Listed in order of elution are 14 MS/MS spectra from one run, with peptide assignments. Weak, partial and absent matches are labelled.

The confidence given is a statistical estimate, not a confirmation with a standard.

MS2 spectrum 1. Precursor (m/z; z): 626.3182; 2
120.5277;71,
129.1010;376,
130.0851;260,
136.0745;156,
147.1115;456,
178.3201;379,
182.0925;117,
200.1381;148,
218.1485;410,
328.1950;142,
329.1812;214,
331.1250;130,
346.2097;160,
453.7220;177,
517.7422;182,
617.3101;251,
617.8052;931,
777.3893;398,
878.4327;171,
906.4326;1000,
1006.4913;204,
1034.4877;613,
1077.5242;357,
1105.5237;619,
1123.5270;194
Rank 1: NLRETYEQAK
Assignment confidence: 80%
Competing matches: none
Observed mass: 1250.622 Da
Fragment matches: b7 at 906.43, precursor-NH3^2 at 617.81, b9 at 1105.52, b8 at 1034.49, y1 at 147.11, y2 at 218.15, b6 at 777.39, y1-H2O at 129.10, a9 at 1077.52, y1-NH3 at 130.09, precursor-H2O^2 at 617.31, y3-NH3 at 329.18, y8-H2O at 1006.49, b8^2 at 517.74, b7^2 at 453.72, a7 at 878.43, y3 at 346.21, imm(Y) at 136.07, a2 at 200.14, y3-H2O at 328.20

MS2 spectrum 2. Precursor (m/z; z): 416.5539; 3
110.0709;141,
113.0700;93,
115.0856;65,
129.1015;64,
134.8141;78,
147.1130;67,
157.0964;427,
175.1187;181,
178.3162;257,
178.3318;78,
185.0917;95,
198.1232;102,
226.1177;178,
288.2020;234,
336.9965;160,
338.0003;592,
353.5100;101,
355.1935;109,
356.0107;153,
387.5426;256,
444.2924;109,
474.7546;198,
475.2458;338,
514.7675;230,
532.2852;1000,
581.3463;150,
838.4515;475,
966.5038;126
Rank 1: SPPQGAEHGVIR
Assignment confidence: 98%
Competing matches: none
PTMs: none
Precursor error: -1.6 ppm
Backbone bonds with an ion: 8 of 11
Observed mass: 1246.640 Da
Fragment matches: y10^2 at 532.29, y8 at 838.45, a2 at 157.10, y9-NH3^2 at 475.25, y11^3 at 387.54, y2 at 288.20, y9-H2O^2 at 474.75, y1 at 175.12, internal-PQ at 226.12, y5 at 581.35, imm(H) at 110.07, y9 at 966.50, y4 at 444.29, y10^3 at 355.19, internal-PQ-CO at 198.12, b2 at 185.09

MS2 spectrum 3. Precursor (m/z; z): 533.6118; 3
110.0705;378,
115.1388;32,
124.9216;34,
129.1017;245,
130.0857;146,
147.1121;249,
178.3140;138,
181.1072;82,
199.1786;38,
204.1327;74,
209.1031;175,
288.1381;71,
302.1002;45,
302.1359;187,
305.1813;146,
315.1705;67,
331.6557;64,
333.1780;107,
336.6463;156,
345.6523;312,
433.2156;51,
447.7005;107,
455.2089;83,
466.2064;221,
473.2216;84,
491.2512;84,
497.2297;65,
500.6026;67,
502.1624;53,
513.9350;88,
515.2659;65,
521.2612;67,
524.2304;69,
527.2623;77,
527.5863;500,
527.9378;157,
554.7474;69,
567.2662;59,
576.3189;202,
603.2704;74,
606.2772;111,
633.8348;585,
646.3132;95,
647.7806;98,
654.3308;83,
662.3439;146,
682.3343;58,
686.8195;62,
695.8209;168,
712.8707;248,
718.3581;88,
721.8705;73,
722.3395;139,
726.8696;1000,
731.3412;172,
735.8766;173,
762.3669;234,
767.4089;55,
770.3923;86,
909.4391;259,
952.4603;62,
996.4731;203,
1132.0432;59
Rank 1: RPSQGGALLRDDGEK
Assignment confidence: 90%
Competing matches: none
PTMs: none
Precursor error: -2.3 ppm
Backbone bonds with an ion: 7 of 14
Observed mass: 1597.814 Da
Fragment matches: b14^2 at 726.87, b12^2 at 633.83, y1 at 147.11, y14-H2O^2 at 712.87, y1-H2O at 129.10, b11^2 at 576.32, precursor-NH3^3 at 527.94, y1-NH3 at 130.09, b13^2 at 662.34, y3 at 333.18, b14-NH3^2 at 718.36, b7 at 654.33, y14^2 at 721.87, y3-H2O at 315.17, b8 at 767.41, internal-DGE at 302.10

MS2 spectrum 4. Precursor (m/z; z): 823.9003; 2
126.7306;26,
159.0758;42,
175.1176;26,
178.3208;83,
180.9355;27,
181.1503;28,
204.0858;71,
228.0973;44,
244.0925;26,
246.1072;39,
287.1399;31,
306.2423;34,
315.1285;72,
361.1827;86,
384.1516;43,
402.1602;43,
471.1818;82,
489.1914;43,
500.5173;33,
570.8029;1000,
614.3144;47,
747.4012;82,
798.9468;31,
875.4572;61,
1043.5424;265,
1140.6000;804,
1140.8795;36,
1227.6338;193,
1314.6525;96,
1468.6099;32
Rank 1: unknown
Observed mass: 1645.786 Da

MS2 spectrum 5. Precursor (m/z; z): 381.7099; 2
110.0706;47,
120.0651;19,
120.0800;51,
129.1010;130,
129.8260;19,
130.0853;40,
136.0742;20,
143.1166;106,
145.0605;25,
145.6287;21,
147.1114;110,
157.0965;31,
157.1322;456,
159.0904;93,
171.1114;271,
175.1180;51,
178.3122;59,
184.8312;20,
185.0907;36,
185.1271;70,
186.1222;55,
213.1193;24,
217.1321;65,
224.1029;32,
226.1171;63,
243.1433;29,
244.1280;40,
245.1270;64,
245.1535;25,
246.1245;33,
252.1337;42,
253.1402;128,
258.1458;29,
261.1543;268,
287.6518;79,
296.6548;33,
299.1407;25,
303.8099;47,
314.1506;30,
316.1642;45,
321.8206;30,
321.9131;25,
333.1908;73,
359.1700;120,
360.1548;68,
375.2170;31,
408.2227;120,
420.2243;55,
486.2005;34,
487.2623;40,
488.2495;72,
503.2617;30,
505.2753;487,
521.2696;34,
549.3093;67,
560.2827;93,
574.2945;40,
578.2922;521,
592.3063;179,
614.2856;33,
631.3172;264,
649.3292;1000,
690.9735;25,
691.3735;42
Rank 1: IGSPFNK
Assignment confidence: 95%
Competing matches: none
PTMs: none
Precursor error: -2.5 ppm
Backbone bonds with an ion: 6 of 6
Observed mass: 761.405 Da
Fragment matches: y6 at 649.33, y4 at 505.28, b2 at 171.11, y2 at 261.15, y6-H2O at 631.32, y5 at 592.31, y1-H2O at 129.10, y4^2 at 253.14, y3 at 408.22, internal-PFN at 359.17, y1 at 147.11, a2 at 143.12, y5-H2O^2 at 287.65, y4-NH3 at 488.25, internal-PF-CO at 217.13, internal-PF at 245.13, imm(F) at 120.08, y6-H2O^2 at 316.16, y2-NH3 at 244.13, y4-H2O at 487.26, y5-H2O at 574.29, y1-NH3 at 130.09, internal-SP at 185.09, y5^2 at 296.65, internal-SP-CO at 157.10, y2-H2O at 243.14, b3 at 258.15, internal-GS at 145.06

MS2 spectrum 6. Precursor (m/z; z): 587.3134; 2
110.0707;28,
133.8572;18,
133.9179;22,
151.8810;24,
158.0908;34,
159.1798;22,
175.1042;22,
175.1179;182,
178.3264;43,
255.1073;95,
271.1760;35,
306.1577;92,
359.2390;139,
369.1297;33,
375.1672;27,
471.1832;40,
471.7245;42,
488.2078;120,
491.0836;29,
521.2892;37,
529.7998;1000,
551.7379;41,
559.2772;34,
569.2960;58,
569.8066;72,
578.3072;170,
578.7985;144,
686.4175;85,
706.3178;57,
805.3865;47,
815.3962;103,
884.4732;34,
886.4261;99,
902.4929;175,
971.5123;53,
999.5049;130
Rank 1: DRSEVVEALR
Assignment confidence: 95%
Competing matches: none
PTMs: none
Precursor error: -2.3 ppm
Backbone bonds with an ion: 6 of 9
Observed mass: 1172.612 Da
Fragment matches: y9^2 at 529.80, y1 at 175.12, y8 at 902.49, precursor-H2O^2 at 578.31, precursor-NH3^2 at 578.80, y3 at 359.24, b9 at 999.50, b4 at 488.21, b8 at 886.43, b2-NH3 at 255.11, y6 at 686.42, a9 at 971.51, b4-NH3 at 471.18, y9-NH3^2 at 521.29, y2-NH3 at 271.18, y1-NH3 at 158.09, y8-H2O at 884.47

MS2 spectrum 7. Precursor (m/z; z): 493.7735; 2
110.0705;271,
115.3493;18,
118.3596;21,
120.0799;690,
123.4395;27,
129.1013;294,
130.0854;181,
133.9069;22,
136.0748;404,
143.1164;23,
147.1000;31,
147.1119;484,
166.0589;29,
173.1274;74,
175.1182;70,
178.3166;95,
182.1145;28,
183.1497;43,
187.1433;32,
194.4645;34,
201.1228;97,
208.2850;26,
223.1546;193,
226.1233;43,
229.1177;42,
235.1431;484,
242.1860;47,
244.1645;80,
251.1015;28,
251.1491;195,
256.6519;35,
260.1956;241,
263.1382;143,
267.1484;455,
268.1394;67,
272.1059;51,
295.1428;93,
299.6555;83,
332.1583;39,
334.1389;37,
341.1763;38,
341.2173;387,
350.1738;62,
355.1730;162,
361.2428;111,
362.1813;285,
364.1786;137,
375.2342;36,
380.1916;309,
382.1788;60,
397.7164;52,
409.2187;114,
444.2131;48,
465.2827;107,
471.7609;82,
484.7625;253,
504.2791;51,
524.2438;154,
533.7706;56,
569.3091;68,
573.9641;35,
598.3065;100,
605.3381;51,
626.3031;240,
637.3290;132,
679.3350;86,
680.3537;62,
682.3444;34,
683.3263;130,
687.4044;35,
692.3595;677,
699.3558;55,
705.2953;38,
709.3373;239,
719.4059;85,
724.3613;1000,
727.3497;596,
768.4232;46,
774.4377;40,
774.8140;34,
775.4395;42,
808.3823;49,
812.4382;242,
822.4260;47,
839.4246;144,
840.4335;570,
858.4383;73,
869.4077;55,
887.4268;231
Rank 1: [-17.0265]-QRGGPFTLK
Assignment confidence: 65%
Competing matches: none
Observed mass: 985.532 Da
Fragment matches: imm(F) at 120.08, b7 at 727.35, b8 at 840.43, y1 at 147.11, y1-H2O at 129.10, precursor-H2O^2 at 484.76, a8 at 812.44, y2 at 260.20, b6 at 626.30, b7-H2O at 709.34, y1-NH3 at 130.09, b7-H2O^2 at 355.17, b7^2 at 364.18, y3 at 361.24, a6 at 598.31, y7 at 719.41, b2 at 268.14, b4 at 382.18, a7 at 699.36, b8-H2O at 822.43, y2-H2O at 242.19

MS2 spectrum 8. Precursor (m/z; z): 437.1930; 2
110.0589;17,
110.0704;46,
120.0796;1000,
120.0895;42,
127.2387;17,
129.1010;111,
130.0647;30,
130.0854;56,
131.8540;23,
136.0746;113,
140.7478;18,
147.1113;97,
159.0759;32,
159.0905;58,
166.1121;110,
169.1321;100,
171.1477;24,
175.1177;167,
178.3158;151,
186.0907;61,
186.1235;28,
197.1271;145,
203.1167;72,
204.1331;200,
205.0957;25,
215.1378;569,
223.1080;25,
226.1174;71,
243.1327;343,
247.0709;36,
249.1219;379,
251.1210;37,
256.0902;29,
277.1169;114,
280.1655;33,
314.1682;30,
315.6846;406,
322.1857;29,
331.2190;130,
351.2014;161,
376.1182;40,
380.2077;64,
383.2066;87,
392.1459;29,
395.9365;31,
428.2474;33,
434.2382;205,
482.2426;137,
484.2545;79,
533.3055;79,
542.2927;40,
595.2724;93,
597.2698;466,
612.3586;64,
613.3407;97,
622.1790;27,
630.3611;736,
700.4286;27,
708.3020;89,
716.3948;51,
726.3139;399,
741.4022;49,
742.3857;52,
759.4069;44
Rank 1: FEDMFGK
Assignment confidence: 98%
Competing matches: none
PTMs: none
Precursor error: -2.7 ppm
Backbone bonds with an ion: 6 of 6
Observed mass: 872.371 Da
Fragment matches: imm(F) at 120.08, y5 at 597.27, y6 at 726.31, a2 at 249.12, y2 at 204.13, y3 at 351.20, y4 at 482.24, b2 at 277.12, y1-H2O at 129.10, y1 at 147.11, y6-H2O at 708.30, y1-NH3 at 130.09, internal-EDM at 376.12, b3 at 392.15, y2-H2O at 186.12

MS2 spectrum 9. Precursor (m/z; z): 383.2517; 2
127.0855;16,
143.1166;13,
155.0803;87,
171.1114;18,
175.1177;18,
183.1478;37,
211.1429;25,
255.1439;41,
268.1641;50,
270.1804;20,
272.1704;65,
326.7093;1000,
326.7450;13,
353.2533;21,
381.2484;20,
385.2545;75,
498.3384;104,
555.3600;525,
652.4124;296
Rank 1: IPGLLPR
Assignment confidence: 95%
Competing matches: none
PTMs: none
Precursor error: -2.6 ppm
Backbone bonds with an ion: 6 of 6
Observed mass: 764.489 Da
Fragment matches: y6^2 at 326.71, y5 at 555.36, y6 at 652.41, y4 at 498.34, internal-PG at 155.08, y3 at 385.25, y2 at 272.17, b3 at 268.16, y2-NH3 at 255.14, a2 at 183.15, b2 at 211.14, a4 at 353.25, b4 at 381.25, internal-GL at 171.11, y1 at 175.12, internal-PG-CO at 127.09, internal-GL-CO at 143.12

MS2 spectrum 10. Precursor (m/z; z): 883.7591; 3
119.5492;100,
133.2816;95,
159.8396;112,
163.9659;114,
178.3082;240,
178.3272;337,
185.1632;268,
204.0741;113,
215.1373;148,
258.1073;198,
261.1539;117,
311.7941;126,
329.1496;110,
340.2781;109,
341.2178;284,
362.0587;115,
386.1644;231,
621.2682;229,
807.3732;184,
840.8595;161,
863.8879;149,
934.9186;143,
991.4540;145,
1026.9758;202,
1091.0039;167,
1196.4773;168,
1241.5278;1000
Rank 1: no confident match
Observed mass: 2648.255 Da

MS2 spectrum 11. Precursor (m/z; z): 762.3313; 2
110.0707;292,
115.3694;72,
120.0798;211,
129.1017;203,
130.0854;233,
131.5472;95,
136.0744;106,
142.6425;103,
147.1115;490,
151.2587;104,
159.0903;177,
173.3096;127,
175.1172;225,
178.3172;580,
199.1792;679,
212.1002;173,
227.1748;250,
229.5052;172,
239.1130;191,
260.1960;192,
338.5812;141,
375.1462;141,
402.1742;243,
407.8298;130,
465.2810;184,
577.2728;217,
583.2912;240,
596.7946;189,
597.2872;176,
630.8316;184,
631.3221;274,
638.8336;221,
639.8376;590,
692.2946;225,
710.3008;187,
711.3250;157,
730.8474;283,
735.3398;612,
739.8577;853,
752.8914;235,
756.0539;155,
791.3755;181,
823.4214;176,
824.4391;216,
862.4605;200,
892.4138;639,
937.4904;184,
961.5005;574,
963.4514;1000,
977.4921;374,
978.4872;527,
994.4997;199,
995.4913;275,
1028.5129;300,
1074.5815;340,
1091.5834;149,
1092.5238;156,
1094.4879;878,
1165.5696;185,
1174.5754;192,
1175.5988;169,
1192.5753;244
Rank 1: GEGWMATVDSWER
Assignment confidence: 98%
Competing matches: none
PTMs: none
Precursor error: -2.0 ppm
Backbone bonds with an ion: 7 of 12
Observed mass: 1522.648 Da
Fragment matches: y8 at 963.45, y9 at 1094.49, y7 at 892.41, y5 at 692.29, y1 at 175.12, y4 at 577.27, y6 at 791.38, imm(W) at 159.09, internal-GWM at 375.15

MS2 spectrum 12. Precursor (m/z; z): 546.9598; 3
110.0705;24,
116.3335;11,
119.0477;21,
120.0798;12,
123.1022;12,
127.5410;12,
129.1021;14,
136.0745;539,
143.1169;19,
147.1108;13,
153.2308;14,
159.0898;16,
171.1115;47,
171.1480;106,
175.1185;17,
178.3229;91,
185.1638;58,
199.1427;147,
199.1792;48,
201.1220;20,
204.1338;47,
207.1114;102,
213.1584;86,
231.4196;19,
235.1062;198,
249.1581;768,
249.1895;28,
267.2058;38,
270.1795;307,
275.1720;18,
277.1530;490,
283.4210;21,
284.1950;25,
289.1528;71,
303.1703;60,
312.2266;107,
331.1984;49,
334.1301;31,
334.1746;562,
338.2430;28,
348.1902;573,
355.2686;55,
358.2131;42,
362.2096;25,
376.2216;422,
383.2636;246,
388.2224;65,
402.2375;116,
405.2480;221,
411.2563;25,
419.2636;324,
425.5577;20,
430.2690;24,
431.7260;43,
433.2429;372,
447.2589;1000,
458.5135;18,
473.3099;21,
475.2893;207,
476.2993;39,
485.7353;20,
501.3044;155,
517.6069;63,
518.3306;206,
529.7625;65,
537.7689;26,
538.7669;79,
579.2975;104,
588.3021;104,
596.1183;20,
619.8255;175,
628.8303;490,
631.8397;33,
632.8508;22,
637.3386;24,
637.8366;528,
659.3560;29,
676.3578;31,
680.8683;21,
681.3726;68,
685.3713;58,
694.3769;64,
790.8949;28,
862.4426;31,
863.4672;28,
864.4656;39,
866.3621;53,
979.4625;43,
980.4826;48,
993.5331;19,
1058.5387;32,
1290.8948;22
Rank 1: unidentified
Observed mass: 1637.858 Da

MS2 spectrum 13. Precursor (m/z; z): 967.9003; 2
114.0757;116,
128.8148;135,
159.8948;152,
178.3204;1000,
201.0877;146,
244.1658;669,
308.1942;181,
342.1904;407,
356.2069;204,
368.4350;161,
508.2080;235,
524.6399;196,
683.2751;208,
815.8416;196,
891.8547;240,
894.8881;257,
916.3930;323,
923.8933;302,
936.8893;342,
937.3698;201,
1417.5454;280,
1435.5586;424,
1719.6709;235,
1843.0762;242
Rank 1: none found
Observed mass: 1933.786 Da

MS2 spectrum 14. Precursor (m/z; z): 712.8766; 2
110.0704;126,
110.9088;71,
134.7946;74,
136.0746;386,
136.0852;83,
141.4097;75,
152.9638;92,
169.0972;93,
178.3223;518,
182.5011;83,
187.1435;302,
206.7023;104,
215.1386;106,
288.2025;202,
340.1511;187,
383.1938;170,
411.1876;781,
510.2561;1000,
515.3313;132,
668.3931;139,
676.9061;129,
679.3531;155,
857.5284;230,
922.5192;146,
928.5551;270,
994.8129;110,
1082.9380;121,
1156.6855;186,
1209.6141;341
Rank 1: unidentified
Observed mass: 1423.739 Da

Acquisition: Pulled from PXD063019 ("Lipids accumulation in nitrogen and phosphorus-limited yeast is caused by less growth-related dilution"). The study covers Yarrowia lipolytica and Rhodotorula toruloides. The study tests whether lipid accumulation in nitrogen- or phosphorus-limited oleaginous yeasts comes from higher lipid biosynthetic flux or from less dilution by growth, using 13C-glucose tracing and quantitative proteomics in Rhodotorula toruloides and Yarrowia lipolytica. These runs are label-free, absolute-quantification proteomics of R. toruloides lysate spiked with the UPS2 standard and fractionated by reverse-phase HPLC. Experimental condition: strain: IFO0880; material: cells; method: label-free data-dependent acquisition, Orbitrap Fusion Lumos. Protease: trypsin. Frag. method: HCD.